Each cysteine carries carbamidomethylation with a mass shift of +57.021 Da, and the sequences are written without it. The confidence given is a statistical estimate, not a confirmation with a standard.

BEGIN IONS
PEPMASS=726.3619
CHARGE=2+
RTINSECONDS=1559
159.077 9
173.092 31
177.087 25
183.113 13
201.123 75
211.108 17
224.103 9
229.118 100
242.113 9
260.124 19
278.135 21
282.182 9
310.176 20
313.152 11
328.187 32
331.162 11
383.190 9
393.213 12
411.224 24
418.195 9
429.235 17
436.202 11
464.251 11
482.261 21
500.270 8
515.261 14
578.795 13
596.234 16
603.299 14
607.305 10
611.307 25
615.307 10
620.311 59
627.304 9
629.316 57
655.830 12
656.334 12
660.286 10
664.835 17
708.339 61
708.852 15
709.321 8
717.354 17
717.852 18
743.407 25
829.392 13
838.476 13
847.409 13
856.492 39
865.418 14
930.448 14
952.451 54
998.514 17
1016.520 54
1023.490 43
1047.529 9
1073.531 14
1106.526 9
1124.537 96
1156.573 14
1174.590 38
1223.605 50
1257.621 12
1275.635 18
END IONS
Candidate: EVVTASRLCGTTAS 99%
PTMs: only the fixed ones | Intensity explained: 76% | Bond coverage: 11 of 13 | Order taken from the database: E1-V2, A13-S14
Peak labels: 177.087 is y2 +AS | 278.135 is y3 +T | 436.202 is y5 +GT | 596.234 is y6 +C | 709.321 is y7 +L | 865.418 is y8 +R | 952.451 is y9 +S | 1023.490 is y10 +A | 1124.537 is y11 +T | 1223.605 is y12 +V | 229.118 is b2 +EV | 328.187 is b3 +V | 429.235 is b4 +T | 500.270 is b5 +A | 743.407 is b7 +SR | 856.492 is b8 +L | 1016.520 is b9 +C | 1073.531 is b10 +G | 1174.590 is b11 +T | 1275.635 is b12 +T | 159.077 is y2-H2O | 260.124 is y3-H2O | 418.195 is y5-H2O | 847.409 is y8-H2O | 1106.526 is y11-H2O | 603.299 is y12-H2O++ | 211.108 is b2-H2O | 310.176 is b3-H2O | 411.224 is b4-H2O | 482.261 is b5-H2O | 838.476 is b8-H2O | 998.514 is b9-H2O | 1156.573 is b11-H2O | 578.795 is b11-H2O++ | 1257.621 is b12-H2O | 629.316 is b12-H2O++ | 664.835 is b13-H2O++ | 201.123 is a2 | 717.354 is parent-H2O++ | 717.852 is parent-NH3++ | 173.092 is int. TA | 331.162 is int. GTTA

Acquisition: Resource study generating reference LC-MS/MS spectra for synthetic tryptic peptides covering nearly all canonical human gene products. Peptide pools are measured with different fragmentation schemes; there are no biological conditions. Sample details: run type: standard. Acquired with HCD fragmentation. Material: synthetic peptides.